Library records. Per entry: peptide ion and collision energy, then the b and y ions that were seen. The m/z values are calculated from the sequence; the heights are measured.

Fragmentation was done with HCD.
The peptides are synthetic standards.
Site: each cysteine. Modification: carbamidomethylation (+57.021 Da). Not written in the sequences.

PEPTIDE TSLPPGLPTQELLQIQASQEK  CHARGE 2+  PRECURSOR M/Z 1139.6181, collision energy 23
276.155 0.3% <y(2)>, 302.171 0.3% <b(3)>, 399.224 1.8% <b(4)>,
491.246 1.4% <y(4)>, 562.283 1.7% <y(5)>, 666.382 14.4% <b(7)>,
690.342 3.7% <y(6)>, 803.426 2.4% <y(7)>, 806.931 0.6% <y(14)++>,
931.484 1.9% <y(8)>, 940.510 0.3% <y(17)++>, 989.036 100.0% <y(18)++>,
1044.568 1.9% <y(9)>, 1045.578 8.7% <y(19)++>, 1157.652 0.4% <y(10)>,
1234.668 0.5% <b(12)>, 1286.695 0.7% <y(11)>, 1347.752 1.7% <b(13)>,
1588.895 1.3% <b(15)>, 1612.854 6.8% <y(14)>

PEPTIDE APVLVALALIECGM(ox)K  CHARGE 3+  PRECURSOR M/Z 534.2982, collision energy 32
147.113 14.2% <y(1)>, 169.097 11.4% <b(2)>, 268.166 11.5% <b(3)>,
294.148 7.0% <y(2)>, 351.170 13.1% <y(3)>, 377.167 16.2% <y(6)++>,
480.318 27.3% <b(5)>, 511.200 37.4% <y(4)>, 551.355 56.7% <b(6)>,
640.243 100.0% <y(5)>, 664.439 62.8% <b(7)>, 735.476 66.0% <b(8)>,
753.327 73.4% <y(6)>, 848.560 19.2% <b(9)>, 866.411 30.8% <y(7)>,
937.448 14.1% <y(8)>

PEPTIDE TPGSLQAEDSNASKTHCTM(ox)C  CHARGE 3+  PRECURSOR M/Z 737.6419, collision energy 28
179.048 95.9% <y(1)>, 199.108 71.7% <b(2)>, 256.129 24.0% <b(3)>,
326.084 75.3% <y(2)>, 343.161 43.6% <b(4)>, 427.132 35.2% <y(3)>,
456.245 25.5% <b(5)>, 520.702 12.8% <y(8)++>, 556.220 13.2% <y(9)++>,
584.304 34.0% <b(6)>, 587.162 36.5% <y(4)>, 613.242 12.5% <y(10)++>,
655.341 22.1% <b(7)>, 656.758 40.1% <y(11)++>, 714.271 16.5% <y(12)++>,
724.221 30.4% <y(5)>, 744.352 8.3% <b(15)++>, 778.792 28.4% <y(13)++>,
784.384 21.5% <b(8)>, 812.882 18.0% <b(16)++>, 814.311 100.0% <y(14)++>,
825.269 32.1% <y(6)>, 878.340 53.1% <y(15)++>, 892.897 20.1% <b(17)++>,
899.411 34.0% <b(9)>, 934.882 65.2% <y(16)++>, 943.421 22.2% <b(18)++>,
953.364 25.0% <y(7)>, 978.398 35.3% <y(17)++>, 986.443 16.9% <b(10)>,
1006.909 86.2% <y(18)++>, 1016.939 12.3% <b(19)++>, 1040.396 48.2% <y(8)>,
1055.435 21.5% <y(19)++>, 1100.485 14.9% <b(11)>, 1111.433 21.6% <y(9)>,
1171.523 7.5% <b(12)>

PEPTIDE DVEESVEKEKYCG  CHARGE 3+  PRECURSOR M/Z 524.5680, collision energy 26
215.103 16.5% <b(2)>, 236.070 4.6% <y(2)>, 344.145 1.2% <b(3)>,
392.687 0.4% <y(6)++>, 399.133 2.0% <y(3)>, 457.208 0.9% <y(7)++>,
506.742 2.3% <y(8)++>, 527.228 1.1% <y(4)>, 550.258 8.3% <y(9)++>,
614.779 15.8% <y(10)++>, 656.271 1.5% <y(5)>, 679.301 100.0% <y(11)++>,
728.835 1.4% <y(12)++>, 784.366 1.7% <y(6)>, 913.408 2.2% <y(7)>,
1099.509 1.0% <y(9)>

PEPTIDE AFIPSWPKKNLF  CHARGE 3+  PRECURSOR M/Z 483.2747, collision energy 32
166.086 8.4% <y(1)>, 219.113 39.7% <b(2)>, 261.158 2.3% <y(4)++>,
279.170 3.3% <y(2)>, 332.197 1.5% <b(3)>, 373.732 3.2% <y(6)++>,
466.771 10.6% <y(7)++>, 510.287 8.9% <y(8)++>, 516.282 0.6% <b(5)>,
521.308 6.3% <y(4)>, 558.814 100.0% <y(9)++>, 615.356 18.6% <y(10)++>,
649.403 3.2% <y(5)>, 688.890 0.7% <y(11)++>, 746.456 44.4% <y(6)>,
932.535 8.5% <y(7)>, 1019.567 9.4% <y(8)>, 1116.620 6.1% <y(9)>

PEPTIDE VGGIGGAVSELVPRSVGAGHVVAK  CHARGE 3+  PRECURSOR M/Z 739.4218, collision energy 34
147.113 9.4% <y(1)>, 157.097 16.7% <b(2)>, 214.119 50.1% <b(3)>,
218.150 11.4% <y(2)>, 317.218 20.4% <y(3)>, 327.203 6.9% <b(4)>,
384.224 1.5% <b(5)>, 416.287 7.9% <y(4)>, 512.283 5.9% <b(7)>,
553.346 2.4% <y(5)>, 589.344 14.4% <y(12)++>, 610.367 3.3% <y(6)>,
638.878 7.3% <y(13)++>, 759.941 8.4% <y(15)++>, 803.457 36.8% <y(16)++>,
803.949 30.1% <b(18)++>, 852.991 24.3% <y(17)++>, 888.510 12.8% <y(18)++>,
900.989 2.6% <b(20)++>, 917.021 25.2% <y(19)++>, 945.531 100.0% <y(20)++>,
950.524 2.5% <b(21)++>, 1002.073 2.3% <y(21)++>, 1030.584 2.9% <y(22)++>,
1059.095 13.5% <y(23)++>, 1177.680 16.6% <y(12)>, 1276.748 3.7% <y(13)>,
1389.833 2.9% <y(14)>, 1518.875 1.7% <y(15)>, 1605.907 2.6% <y(16)>